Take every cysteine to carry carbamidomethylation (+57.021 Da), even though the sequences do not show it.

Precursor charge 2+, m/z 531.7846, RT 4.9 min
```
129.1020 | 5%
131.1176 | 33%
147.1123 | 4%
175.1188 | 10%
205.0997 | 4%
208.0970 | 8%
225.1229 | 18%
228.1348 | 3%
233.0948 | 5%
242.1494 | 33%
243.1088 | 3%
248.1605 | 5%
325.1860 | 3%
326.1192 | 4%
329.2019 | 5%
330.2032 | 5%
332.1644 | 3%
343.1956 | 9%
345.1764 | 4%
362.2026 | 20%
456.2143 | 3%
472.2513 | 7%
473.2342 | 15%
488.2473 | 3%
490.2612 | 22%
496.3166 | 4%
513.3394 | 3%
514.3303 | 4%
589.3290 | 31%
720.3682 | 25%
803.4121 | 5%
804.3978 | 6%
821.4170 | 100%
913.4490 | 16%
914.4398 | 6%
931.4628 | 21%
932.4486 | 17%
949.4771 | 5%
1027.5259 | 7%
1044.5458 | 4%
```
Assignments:
- y1, 147.1123
- y2, 248.1605
- y3, 362.2026
- y4, 490.2612
- y5, 589.3290
- y6, 720.3682
- y7, 821.4170
- y8, 949.4771
- b2, 242.1494
- b3, 343.1956
- y1-H2O, 129.1020
- y3-NH3, 345.1764
- y4-H2O, 472.2513
- y4-NH3, 473.2342
- y7-H2O, 803.4121
- y7-NH3, 804.3978
- y8-H2O, 931.4628
- y8-NH3, 932.4486
- b2-NH3, 225.1229
- b3-H2O, 325.1860
- int. TM-CO, 205.0997
- int. VQ, 228.1348
- int. TM, 233.0948
- int. QN, 243.1088
- int. TMV, 332.1644
Proposed peptide: LQTMVQNTK (0.99)
Mods: none
Monoisotopic mass: 1061.5539 Da
Error: +0.7 ppm
Backbone bonds with an ion: 8 of 8
Precursor neutral mass: 1061.555 Da

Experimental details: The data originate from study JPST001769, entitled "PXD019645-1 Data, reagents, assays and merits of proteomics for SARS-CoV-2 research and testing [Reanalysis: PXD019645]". Cleaved with trypsin. Instrument of acquisition: Orbitrap Fusion Lumos.